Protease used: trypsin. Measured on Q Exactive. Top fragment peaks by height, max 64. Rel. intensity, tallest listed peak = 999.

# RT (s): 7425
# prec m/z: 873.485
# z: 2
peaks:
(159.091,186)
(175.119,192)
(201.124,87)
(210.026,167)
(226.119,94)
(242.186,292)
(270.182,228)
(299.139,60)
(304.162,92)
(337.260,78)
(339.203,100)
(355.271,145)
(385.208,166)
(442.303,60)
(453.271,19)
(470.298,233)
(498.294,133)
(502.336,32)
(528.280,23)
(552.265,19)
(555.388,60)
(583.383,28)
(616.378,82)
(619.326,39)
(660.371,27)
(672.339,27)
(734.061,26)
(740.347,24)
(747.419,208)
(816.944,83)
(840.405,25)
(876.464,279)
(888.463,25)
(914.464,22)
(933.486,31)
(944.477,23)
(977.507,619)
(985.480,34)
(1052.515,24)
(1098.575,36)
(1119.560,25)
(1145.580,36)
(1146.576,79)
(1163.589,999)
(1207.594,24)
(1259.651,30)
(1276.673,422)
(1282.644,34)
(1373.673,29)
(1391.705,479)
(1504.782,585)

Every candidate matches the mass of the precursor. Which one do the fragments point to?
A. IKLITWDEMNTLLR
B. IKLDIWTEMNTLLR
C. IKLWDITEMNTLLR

Chosen: B (IKLDIWTEMNTLLR).

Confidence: very high, 99%
Peak assignments:
y9: 1163.589
y8: 977.507
y12: 1504.782
y11: 1391.705
y10: 1276.673
b2: 242.186
y7: 876.464
b4: 470.298
y6: 747.419
y1: 175.119
imm W: 159.091
b3: 355.271
y13++: 816.944
y5: 616.378
b3-H2O: 337.260
a4: 442.303
a5: 555.388
y9-H2O: 1145.580
y4: 502.336
y10-NH3: 1259.651
b5: 583.383
internal-LDIW: 528.280
b4-NH3: 453.271